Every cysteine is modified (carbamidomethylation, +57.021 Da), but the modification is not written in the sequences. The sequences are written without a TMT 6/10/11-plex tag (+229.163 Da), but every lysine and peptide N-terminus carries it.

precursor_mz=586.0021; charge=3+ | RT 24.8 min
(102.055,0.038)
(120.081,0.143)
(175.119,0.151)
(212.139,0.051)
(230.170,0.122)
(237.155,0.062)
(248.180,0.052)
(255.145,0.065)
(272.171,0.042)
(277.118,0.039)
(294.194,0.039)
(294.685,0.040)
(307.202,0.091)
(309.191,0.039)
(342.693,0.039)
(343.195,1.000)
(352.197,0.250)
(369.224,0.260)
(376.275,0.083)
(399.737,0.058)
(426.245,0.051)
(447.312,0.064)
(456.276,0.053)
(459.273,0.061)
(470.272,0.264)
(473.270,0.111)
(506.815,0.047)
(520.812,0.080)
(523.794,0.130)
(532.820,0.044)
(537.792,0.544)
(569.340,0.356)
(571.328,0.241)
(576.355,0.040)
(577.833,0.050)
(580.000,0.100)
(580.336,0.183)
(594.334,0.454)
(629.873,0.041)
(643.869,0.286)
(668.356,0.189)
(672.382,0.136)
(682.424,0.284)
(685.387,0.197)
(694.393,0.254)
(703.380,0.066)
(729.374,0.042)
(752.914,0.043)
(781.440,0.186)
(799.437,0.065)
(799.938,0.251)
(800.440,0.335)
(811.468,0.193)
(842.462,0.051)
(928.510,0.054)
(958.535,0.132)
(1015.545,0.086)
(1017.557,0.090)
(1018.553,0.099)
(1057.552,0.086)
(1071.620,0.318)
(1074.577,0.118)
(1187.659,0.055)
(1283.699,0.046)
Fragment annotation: {"y1 +R": 175.119, "y2 +P": 272.171, "y3 +P": 369.224, "y4 +T": 470.272, "y5 +V": 569.340, "y6 +I": 682.424, "y7 +E": 811.468, "y8 +F": 958.535, "y9 +L": 1071.620, "y11 +PD": 1283.699, "b2 2+ +SR": 237.155, "b4 +PD": 685.387, "b4 2+": 343.195, "b5 2+ +L": 399.737, "b6 2+ +F": 473.270, "b7 +E": 1074.577, "b7 2+": 537.792, "b8 +I": 1187.659, "b8 2+": 594.334, "b9 2+ +V": 643.869, "b10 2+ +T": 694.393, "y2-NH3": 255.145, "y3-NH3": 352.197, "b2-NH3": 456.276, "b4-NH3": 668.356, "b5-NH3": 781.440, "b6-NH3": 928.510, "b7-NH3": 1057.552, "parent-H2O 3+": 580.000, "internal FE": 277.118, "imm(E)": 102.055, "imm(F)": 120.081, "tag ion": 230.170, "parent-H2O 3+ iso1": 580.336}
Sequence: SRPDLFEIVTPPR - 99%
Modified residues: only the fixed ones; Calculated mass: 1754.9882 Da; Precursor mass error: -2.1 ppm; Share of listed intensity explained: 72%; Backbone bonds with an ion: 10 of 12; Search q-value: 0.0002; Source protein: Aromatic-L-amino-acid decarboxylase-like protein (CTHT_0032830, G0S5G0); Protein positions: 412-424; Taxon: Chaetomium thermophilum; Measured neutral mass: 1754.984 Da

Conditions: The sample derives from Thermochaetoides thermophila. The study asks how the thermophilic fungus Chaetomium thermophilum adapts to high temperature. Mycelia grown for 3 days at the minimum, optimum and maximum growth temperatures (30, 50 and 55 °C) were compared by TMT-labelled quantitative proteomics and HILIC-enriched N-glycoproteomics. Sample conditions: strain: CGMCC 3.17990; material: mycelium; medium: CCM medium; time: 3 days growth; temperature: 30, 50 and 55 °C mixed in one TMT set; fraction: 15. Proteins were subjected to digestion with trypsin. The spectra come from Q Exactive Plus, and fragmentation was by HCD.